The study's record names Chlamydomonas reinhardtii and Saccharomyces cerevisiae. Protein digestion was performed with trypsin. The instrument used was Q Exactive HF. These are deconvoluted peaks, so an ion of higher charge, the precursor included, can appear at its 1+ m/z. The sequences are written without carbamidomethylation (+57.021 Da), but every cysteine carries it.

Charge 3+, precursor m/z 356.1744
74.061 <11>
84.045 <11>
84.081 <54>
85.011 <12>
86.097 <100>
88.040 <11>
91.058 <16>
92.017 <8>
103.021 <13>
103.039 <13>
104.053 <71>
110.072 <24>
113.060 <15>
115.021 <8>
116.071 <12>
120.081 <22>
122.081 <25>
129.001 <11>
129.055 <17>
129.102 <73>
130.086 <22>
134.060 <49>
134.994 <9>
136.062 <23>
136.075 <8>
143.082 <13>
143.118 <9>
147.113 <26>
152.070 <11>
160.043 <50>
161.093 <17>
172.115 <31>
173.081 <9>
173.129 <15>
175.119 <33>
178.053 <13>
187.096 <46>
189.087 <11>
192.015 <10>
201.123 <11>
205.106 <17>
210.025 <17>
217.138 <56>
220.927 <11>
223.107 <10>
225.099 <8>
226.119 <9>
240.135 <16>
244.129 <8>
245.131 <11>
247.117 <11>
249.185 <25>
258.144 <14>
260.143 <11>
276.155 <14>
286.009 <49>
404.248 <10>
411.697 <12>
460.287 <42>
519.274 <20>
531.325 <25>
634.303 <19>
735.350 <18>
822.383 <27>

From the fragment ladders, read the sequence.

Precursor m/z = 356.1744, charge = 3+, neutral mass = 1065.501 Da.

Stepping through the y ions from the C-terminus, beginning from water plus a proton (19.018):
y1 147.113: +128.095 = K
y2 276.155: +129.042 = E
y3 404.248: +128.093 = K
y4 519.274: +115.026 = D
y5 634.303: +115.029 = D
y6 735.350: +101.047 = T
y7 822.383: +87.033 = S
How far from the last y ion to MH+? 244.13 = tentatively F + P, or L/I + M, order unknown

From these steps alone: {244.13}STDDKEK.

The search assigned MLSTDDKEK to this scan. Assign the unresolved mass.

Gap 244.13 -> ML (244.125)
Calculated mass 1065.501 Da; observed 1065.501 Da.

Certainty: almost certain
Ion assignments: y1 at 147.113, y1++ at 74.061, y2 at 276.155, y3 at 404.248, y4 at 519.274, y4++ at 260.143, y5 at 634.303, y6 at 735.350, y7 at 822.383, y7++ at 411.697, b2 at 245.131, y1-H2O at 129.102, y1-NH3 at 130.086, y2-H2O at 258.144, a2 at 217.138, E-H2O immonium at 84.045, K-NH3 immonium at 84.081, L/I immonium at 86.097, D immonium at 88.040, M immonium at 104.053